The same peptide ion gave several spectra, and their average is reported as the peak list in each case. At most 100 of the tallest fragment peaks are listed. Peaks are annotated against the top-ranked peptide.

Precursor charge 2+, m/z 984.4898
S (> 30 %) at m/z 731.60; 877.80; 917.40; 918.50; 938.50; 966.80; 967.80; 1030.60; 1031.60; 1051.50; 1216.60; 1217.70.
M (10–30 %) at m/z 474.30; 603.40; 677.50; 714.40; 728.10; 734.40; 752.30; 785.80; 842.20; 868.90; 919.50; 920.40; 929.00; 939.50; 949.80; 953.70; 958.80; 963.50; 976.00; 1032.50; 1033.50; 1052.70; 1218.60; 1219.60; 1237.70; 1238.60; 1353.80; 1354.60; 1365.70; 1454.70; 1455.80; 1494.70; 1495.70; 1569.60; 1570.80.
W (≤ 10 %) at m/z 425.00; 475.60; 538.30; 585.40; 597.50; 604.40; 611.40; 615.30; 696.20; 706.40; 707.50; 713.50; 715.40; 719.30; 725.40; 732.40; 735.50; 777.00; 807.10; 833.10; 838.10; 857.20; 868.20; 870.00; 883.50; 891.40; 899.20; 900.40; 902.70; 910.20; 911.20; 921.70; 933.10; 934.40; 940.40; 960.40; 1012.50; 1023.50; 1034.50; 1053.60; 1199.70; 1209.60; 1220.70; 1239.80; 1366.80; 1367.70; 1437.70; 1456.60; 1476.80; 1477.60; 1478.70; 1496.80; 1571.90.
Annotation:
- y4, 474.30
- y5, 603.40
- y6, 731.60
- y7, 917.40
- y8, 1030.60
- y9, 1216.60
- y10, 1353.80
- y10^2, 677.50
- y11, 1454.70
- y11^2, 728.10
- y12, 1569.60
- y13^2, 842.20
- y14^2, 877.80
- b6, 615.30
- b7, 752.30
- b8, 938.50
- b9, 1051.50
- b10, 1237.70
- b11, 1365.70
- b12, 1494.70
- y5-18, 585.40
- y6-18, 713.50
- y6-17, 714.40
- y8-18, 1012.50
- y9-17, 1199.70
- y11-17, 1437.70
- b6-18, 597.50
- b7-18, 734.40
- b9-18, 1033.50
- b12-18, 1476.80
- b12-17, 1477.60
- y5 isotope, 604.40
- y6-17 isotope, 715.40
- y6 isotope, 732.40
- b7-18 isotope, 735.50
- b8 isotope, 939.50
- y8 isotope, 1031.60
- b9-18 isotope, 1034.50
- b9 isotope, 1052.70
- y9 isotope, 1217.70
- b10 isotope, 1238.60
- b11 isotope, 1366.80
- y11 isotope, 1455.80
- b12-17 isotope, 1478.70
- b12 isotope, 1495.70
Likeliest peptide: ITAIDTHWIWQEGNQR (prob. 0.99)
PTMs: none; Elemental formula: C88H130N26O26; Calculated mass: 1966.9650 Da; Matched intensity: 61%; Species: Escherichia coli; Order not shown by the fragments: I1-T2, G13-R16

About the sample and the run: The origin of the sample is Escherichia coli. Fragmentation by CID. Fragment masses are of low resolution, good to about 0.5 m/z.